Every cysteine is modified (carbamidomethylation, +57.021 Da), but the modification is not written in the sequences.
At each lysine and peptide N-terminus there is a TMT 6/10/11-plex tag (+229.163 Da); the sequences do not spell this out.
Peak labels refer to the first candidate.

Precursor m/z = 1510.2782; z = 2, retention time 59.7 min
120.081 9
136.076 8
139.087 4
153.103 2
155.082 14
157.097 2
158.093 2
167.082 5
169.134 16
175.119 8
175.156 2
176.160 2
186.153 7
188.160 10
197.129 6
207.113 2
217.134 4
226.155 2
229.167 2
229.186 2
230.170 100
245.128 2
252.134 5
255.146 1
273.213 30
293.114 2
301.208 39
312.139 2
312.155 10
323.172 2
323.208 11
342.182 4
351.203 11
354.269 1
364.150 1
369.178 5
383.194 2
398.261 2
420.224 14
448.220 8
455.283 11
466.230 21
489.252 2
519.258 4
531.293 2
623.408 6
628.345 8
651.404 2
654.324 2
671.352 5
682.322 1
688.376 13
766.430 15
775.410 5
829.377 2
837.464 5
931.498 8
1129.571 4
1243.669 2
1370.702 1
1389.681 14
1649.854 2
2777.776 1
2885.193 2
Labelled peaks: 120.081: Imm-F, 136.076: Imm-Y, 158.093: y1-NH3, 175.119: y1, 230.170: intact tag, 252.134: int. PGP, 273.213: a1, 301.208: b1, 312.155: int. PVD, 342.182: int. PPF, 351.203: int. PGPV, 364.150: int. AYE, 369.178: int. GPVD, 383.194: int. PVDA, 398.261: b2, 455.283: b3, 466.230: int. PGPVD, 489.252: int. FIPM, 623.408: a5, 651.404: b5, 671.352: y6-NH3, 688.376: y6, 766.430: b6, 775.410: y7, 837.464: b7, 931.498: y9, 1129.571: b9, 1370.702: b11, 1389.681: y13, 1649.854: y15
ID: APGPVDAYEIQFIPMTEGVSPPFTAR
Certainty: almost certain
Precursor error: +1.8 ppm
Share of listed intensity explained: 70%
Bond coverage: 13 of 25
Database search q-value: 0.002
Neutral mass: 3018.542 Da

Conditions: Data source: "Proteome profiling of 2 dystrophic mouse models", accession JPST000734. The material is from Mus musculus. The sample: strain: C57BL/6 background; material: tibialis anterior muscle; health: mixed: healthy and Duchenne muscular dystrophy models; multiplexed genotypes: wild type, mdx, mdx52 (3 mice each); fraction: IEF fraction 26. Protease used: trypsin. The peptide ions were fragmented by HCD; the mass spectrometer was Q Exactive.